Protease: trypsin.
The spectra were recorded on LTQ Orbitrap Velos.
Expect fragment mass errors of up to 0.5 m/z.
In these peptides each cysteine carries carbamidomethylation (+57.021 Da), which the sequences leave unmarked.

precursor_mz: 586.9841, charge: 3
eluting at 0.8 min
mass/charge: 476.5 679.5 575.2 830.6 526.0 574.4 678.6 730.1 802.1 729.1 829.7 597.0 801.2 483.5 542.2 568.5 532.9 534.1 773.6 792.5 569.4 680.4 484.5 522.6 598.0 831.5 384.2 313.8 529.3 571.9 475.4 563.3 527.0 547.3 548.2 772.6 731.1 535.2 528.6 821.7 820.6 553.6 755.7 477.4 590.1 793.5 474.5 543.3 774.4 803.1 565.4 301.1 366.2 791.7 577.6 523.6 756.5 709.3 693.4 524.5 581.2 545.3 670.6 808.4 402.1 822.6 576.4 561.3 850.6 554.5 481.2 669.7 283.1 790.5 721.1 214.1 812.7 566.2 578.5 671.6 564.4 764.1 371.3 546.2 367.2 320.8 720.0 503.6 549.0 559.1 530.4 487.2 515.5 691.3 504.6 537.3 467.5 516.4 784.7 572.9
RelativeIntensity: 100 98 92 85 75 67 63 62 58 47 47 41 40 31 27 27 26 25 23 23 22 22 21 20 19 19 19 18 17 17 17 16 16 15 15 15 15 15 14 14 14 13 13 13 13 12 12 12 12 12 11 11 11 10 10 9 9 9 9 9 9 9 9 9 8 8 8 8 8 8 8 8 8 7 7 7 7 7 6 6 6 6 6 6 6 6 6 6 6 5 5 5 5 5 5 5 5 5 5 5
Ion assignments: no ion series assigned
Sequence: none found
Precursor neutral mass: 1757.930 Da